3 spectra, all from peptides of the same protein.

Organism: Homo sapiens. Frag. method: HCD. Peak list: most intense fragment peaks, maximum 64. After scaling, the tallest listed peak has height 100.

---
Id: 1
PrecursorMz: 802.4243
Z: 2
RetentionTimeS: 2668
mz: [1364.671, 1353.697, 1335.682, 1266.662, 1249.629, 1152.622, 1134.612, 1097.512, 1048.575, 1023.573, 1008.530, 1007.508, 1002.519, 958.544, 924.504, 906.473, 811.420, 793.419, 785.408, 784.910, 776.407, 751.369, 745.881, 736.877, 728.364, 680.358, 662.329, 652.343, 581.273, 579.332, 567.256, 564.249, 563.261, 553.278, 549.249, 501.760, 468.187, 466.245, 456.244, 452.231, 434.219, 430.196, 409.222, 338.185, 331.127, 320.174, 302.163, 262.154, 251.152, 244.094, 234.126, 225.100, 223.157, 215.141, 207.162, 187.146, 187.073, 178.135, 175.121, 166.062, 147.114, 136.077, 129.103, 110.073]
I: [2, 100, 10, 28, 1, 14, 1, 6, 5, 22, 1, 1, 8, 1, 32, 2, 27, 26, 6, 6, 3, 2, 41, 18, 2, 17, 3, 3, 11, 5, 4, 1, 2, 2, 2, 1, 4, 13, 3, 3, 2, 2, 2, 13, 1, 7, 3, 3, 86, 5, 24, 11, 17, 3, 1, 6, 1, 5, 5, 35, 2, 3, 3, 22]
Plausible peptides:
1. IHSNEVIMTIGFSR - 99%
Fragment ions:
  110.073 imm. H
  175.121 y1+
  187.146 int(TI-CO)
  215.141 int(TI)
  223.157 a2+
  225.100 int(HS)
  244.094 int(NE)
  251.152 b2+
  262.154 y2+
  320.174 b3-H2O+
  331.127 int(SNE)
  338.185 b3+
  409.222 y3+
  430.196 int(SNEV)
  434.219 b4-H2O+
  452.231 b4+
  466.245 y4+
  468.187 int(HSNE)
  553.278 a5+
  563.261 b5-H2O+
  564.249 b5-NH3+
  579.332 y5+
  581.273 b5+
  662.329 b6-H2O+
  736.877 y13-H2O++
  745.881 y13++
  776.407 b7-NH3+
  793.419 b7+
  811.420 y7+
  924.504 y8+
  1007.508 b9-H2O+
  1023.573 y9+
  1134.612 y10-H2O+
  1152.622 y10+
  1249.629 y11-NH3+
  1266.662 y11+
  1335.682 y12-H2O+
  1353.697 y12+

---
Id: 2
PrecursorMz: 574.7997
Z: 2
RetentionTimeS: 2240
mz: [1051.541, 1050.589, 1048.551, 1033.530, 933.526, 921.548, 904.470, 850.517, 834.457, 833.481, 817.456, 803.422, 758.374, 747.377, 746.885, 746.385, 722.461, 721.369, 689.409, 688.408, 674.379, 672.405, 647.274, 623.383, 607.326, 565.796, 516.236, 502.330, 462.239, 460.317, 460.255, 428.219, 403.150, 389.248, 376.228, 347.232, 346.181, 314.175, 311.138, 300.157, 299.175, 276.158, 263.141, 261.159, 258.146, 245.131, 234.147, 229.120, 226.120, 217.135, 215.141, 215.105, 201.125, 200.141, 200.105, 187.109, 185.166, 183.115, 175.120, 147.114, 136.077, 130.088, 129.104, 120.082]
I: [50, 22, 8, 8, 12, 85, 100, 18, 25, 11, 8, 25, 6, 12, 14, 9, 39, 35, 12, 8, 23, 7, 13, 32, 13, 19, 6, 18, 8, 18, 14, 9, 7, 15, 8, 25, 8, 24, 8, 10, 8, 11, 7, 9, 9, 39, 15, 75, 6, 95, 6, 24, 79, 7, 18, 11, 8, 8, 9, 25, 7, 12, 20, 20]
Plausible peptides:
1. PFTEGDILEK - 99%
Fragment ions:
  120.082 imm. F
  129.104 y1-H2O+
  130.088 y1-NH3+
  147.114 y1+
  217.135 a2+
  245.131 b2+
  258.146 y2-H2O+
  276.158 y2+
  346.181 b3+
  389.248 y3+
  403.150 int(TEGD)
  502.330 y4+
  565.796 p-H2O++
  647.274 b6+
  674.379 y6+
  803.422 y7+
  904.470 y8+
  1033.530 y9-H2O+
  1051.541 y9+

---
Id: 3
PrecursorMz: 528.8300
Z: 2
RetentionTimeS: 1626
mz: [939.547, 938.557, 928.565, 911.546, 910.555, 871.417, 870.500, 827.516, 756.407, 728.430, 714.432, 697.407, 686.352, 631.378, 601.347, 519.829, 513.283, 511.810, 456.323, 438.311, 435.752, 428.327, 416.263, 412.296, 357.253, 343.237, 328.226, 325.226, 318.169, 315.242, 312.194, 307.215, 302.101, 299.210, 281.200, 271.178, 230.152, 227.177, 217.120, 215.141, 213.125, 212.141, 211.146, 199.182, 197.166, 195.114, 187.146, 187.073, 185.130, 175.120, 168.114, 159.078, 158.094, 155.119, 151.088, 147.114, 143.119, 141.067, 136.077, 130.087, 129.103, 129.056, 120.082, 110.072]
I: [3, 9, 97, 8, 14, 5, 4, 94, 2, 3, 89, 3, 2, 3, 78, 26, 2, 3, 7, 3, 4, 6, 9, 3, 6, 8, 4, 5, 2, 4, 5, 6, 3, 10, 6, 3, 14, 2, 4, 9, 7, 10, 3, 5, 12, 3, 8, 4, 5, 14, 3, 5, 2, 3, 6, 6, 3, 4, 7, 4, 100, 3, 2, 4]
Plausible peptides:
1. KTILANGALR - 90%
Fragment ions:
  158.094 y1-NH3+
  175.120 y1+
  185.130 int(LA)
  187.146 int(TI-CO)
  199.182 int(IL-CO)
  212.141 b2-H2O+
  213.125 b2-NH3+
  215.141 int(TI)
  227.177 int(IL)
  230.152 b2+
  271.178 y2-NH3+
  315.242 a3+
  325.226 b3-H2O+
  328.226 int(TIL)
  343.237 b3+
  416.263 y4+
  428.327 a4+
  438.311 b4-H2O+
  456.323 b4+
  513.283 y5-NH3+
  519.829 p-H2O++
  601.347 y6+
  697.407 y7-NH3+
  714.432 y7+
  827.516 y8+
  910.555 y9-H2O+
  911.546 y9-NH3+
  928.565 y9+

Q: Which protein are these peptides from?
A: Translation initiation factor eIF2B subunit beta (EIF2B2, P49770).

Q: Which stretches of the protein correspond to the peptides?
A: IHSNEVIMTIGFSR (159-172), KTILANGALR (237-246), PFTEGDILEK (296-305).

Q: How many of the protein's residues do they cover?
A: The peptides include 34 of the 351 residues of the protein (10%).